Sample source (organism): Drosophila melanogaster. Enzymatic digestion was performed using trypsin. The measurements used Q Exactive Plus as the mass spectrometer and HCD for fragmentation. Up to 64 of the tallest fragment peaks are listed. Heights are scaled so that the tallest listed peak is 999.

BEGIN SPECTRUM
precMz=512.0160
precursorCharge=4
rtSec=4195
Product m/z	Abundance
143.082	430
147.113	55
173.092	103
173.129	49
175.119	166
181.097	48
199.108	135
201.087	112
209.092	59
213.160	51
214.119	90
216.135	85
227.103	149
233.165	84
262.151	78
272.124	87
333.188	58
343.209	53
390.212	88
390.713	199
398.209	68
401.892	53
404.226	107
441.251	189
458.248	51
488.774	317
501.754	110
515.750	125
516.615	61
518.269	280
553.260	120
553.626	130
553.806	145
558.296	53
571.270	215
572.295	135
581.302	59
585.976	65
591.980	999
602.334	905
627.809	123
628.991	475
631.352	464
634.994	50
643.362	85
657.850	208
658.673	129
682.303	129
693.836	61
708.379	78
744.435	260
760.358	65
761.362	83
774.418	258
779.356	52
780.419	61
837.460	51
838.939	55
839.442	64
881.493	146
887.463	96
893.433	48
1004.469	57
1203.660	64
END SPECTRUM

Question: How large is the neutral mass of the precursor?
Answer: With 1.00728 as the proton mass, (m/z − 1.00728) × 4 = 2044.035 Da.

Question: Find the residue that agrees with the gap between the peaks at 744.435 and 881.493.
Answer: The step is 137.058; histidine (H) has residue mass 137.059 and matches it.

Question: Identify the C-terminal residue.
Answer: Residue: arginine (R).

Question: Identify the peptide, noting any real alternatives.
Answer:
  AAEPESKEPPQHLINAASR (prob. 99%)

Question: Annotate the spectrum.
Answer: 591.980: y16³⁺ | 602.334: y11²⁺ | 631.352: y6 | 143.082: b2 | 518.269: y5 | 744.435: y7 | 774.418: y14²⁺ | 571.270: int. PESKE | 657.850: y12-H2O²⁺ | 441.251: y8²⁺ | 175.119: y1 | 227.103: int. EP | 881.493: y8 | 553.806: y10²⁺ | 199.108: int. EP-CO | 658.673: y18³⁺ | 201.087: int. AE | 404.226: y4 | 173.092: int. AE-CO | 887.463: y16²⁺ | 272.124: b3 | 216.135: int. SK | 262.151: y2 | 1203.660: y11 | 839.442: y15²⁺ isotope | 516.615: y14³⁺ | 209.092: int. EP-H2O | 333.188: y3 | 838.939: y15²⁺ | 401.892: y11³⁺ | 634.994: y17³⁺

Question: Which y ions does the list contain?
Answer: y1, y2, y3, y4, y5, y6, y7, y8, y10, y11, y14, y15, y16, y17 and y18.

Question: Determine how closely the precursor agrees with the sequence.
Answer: Calculated m/z 512.0157 implies an error of +0.6 ppm.